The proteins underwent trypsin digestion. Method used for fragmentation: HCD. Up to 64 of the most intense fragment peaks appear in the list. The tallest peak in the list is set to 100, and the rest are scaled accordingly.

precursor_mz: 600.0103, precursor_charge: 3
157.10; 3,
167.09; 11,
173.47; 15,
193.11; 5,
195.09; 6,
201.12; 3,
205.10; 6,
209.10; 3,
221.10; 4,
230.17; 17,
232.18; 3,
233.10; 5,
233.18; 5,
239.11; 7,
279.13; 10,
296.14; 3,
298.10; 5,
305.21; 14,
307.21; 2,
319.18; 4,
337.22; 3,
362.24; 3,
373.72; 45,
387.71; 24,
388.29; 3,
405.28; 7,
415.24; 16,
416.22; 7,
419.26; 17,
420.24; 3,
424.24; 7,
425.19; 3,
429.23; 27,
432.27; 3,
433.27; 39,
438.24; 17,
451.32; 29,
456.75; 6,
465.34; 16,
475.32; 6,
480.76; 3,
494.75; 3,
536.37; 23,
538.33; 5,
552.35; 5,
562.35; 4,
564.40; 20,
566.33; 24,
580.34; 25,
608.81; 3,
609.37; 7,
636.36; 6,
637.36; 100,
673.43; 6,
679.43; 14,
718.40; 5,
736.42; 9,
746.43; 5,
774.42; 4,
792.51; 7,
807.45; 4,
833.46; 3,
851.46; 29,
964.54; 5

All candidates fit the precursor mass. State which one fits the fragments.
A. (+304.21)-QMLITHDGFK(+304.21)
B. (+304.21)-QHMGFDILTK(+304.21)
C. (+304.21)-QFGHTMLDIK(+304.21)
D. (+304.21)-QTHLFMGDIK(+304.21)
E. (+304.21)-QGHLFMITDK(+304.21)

Option C: (+304.21)-QFGHTMLDIK(+304.21).

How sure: very strong
Identified fragments: 167.09 (int GH-CO), 195.09 (int GH), 205.10 (int FG), 221.10 (int HT-H2O), 233.10 (int TM), 239.11 (int HT), 296.14 (int GHT), 305.21 (cleaved tag), 387.71 (b4²⁺), 405.28 (a1), 429.23 (b5-H2O²⁺), 433.27 (b1), 438.24 (b5²⁺), 451.32 (y1), 494.75 (b6-H2O²⁺), 552.35 (a2), 564.40 (y2), 580.34 (b2), 608.81 (b8-H2O²⁺), 609.37 (a3), 637.36 (b3), 679.43 (y3), 746.43 (a4), 774.42 (b4), 792.51 (y4)